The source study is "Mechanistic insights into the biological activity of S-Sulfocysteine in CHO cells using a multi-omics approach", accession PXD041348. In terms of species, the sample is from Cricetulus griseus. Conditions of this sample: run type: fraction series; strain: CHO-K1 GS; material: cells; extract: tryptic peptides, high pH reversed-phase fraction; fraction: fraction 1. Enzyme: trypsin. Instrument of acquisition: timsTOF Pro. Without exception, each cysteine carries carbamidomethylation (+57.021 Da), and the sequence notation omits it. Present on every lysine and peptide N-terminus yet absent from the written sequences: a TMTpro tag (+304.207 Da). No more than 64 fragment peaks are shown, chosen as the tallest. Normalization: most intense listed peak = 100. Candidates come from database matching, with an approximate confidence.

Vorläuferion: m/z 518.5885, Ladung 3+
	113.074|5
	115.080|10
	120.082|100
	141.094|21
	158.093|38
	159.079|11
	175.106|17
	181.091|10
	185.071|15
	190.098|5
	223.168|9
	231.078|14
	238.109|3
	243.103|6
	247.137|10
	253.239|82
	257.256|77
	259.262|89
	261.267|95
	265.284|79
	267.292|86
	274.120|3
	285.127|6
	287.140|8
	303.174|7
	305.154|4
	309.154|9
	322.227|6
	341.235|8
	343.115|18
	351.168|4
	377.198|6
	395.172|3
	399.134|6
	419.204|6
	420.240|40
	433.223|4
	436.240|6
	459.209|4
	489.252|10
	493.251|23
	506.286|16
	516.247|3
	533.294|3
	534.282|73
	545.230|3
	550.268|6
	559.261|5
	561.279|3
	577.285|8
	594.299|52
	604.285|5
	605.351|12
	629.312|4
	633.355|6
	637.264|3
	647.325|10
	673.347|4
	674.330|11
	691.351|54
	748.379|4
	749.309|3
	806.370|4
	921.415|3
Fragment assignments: imm. F = 120.082, b2 = 534.282, y6 = 691.351, y5 = 594.299, b1 = 420.240, y1-NH3 = 158.093, y4 = 493.251, a2 = 506.286, a3 = 605.351, y6-NH3 = 674.330, b3 = 633.355, y3-NH3 = 419.204, y6-H2O = 673.347, b4 = 748.379, y7 = 806.370, y8 = 921.415
Interpretation: DNVDDPTGNFR
Confidence: almost certain, 99%
Elemental formula: C59[13C]7H101N17[15N]2O24
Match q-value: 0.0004
Protein's organism: Cricetulus griseus